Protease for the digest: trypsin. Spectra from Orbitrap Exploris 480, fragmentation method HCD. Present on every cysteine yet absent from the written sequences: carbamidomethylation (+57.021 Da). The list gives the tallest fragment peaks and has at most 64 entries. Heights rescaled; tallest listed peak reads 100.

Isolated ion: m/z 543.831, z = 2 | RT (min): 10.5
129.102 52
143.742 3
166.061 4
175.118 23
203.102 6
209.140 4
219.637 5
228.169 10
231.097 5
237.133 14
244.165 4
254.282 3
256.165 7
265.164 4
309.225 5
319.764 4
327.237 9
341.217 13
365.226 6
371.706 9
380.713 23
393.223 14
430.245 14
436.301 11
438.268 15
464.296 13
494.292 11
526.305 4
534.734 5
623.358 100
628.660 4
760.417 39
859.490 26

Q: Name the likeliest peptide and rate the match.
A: VKVHPTLHR (confidence 99%)

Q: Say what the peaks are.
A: y(1) (175.12), VH-28 internal (209.14), b(2) (228.17), VH internal (237.13), b(3)-18 (309.23), b(3) (327.24), KVH internal (365.23), y(6)-18^2 (371.71), y(6)^2 (380.71), y(7)^2 (430.25), a(4) (436.30), b(4) (464.30), y(8)^2 (494.29), y(4) (526.31), y(5) (623.36), y(6) (760.42), y(7) (859.49)

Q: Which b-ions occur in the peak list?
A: b2, b3 and b4.